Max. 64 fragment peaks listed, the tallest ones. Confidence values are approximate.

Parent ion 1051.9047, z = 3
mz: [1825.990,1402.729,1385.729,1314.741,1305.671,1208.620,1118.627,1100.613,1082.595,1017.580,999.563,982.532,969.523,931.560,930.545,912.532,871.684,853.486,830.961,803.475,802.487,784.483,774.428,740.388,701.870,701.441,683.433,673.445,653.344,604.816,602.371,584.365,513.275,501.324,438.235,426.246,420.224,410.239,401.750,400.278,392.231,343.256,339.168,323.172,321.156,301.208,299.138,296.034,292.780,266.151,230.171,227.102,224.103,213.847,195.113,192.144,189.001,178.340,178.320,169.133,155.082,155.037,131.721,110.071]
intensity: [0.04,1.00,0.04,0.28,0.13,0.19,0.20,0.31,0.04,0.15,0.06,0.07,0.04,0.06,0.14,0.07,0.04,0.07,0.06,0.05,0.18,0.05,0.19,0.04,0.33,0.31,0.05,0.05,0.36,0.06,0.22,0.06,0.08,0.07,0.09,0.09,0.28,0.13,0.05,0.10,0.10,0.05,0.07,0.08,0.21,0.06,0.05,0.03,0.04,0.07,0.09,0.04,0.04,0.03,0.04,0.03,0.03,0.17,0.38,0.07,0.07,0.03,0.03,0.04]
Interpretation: (+229.16)-AVTTVTQSTPVPGPSVPPPEELQVSPGPR
Confidence: 0.99
Calculated mass: 3152.6920 Da; Bond coverage: 17 of 28; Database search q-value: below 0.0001; Protein match: Host cell factor 1 (HCFC1, P51610); Residues: 1483-1511; Organism: Homo sapiens; Order not fixed by the main ion series: P10-V11, P12-V16, P19-E20, L22-V24, P26-R29
Fragment annotation:
| m/z | ion |
|---|---|
| 155.08 | internal PG |
| 195.11 | internal PP |
| 227.10 | internal PE |
| 230.17 | tag ion |
| 301.21 | b1 |
| 339.17 | internal PGPS |
| 400.28 | b2 |
| 426.25 | y4 |
| 438.24 | internal PGPSV |
| 501.32 | b3 |
| 513.28 | y5 |
| 584.37 | b4-H2O |
| 602.37 | b4 |
| 604.82 | y11++ |
| 653.34 | y12++ |
| 673.45 | a5 |
| 683.43 | b5-H2O |
| 701.44 | b5 |
| 701.87 | y13++ |
| 784.48 | b6-H2O |
| 802.49 | b6 |
| 853.49 | y8 |
| 912.53 | b7-H2O |
| 930.55 | b7 |
| 982.53 | y9 |
| 999.56 | b8-H2O |
| 1017.58 | b8 |
| 1100.61 | b9-H2O |
| 1118.63 | b9 |
| 1208.62 | y11 |
| 1305.67 | y12 |
| 1314.74 | b11 |
| 1402.73 | y13 |

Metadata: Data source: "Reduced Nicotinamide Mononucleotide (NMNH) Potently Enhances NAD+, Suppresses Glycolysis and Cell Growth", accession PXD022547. This one is from Homo sapiens. Cleavage enzyme: trypsin. Instrument = Orbitrap Fusion Lumos; fragmentation = HCD.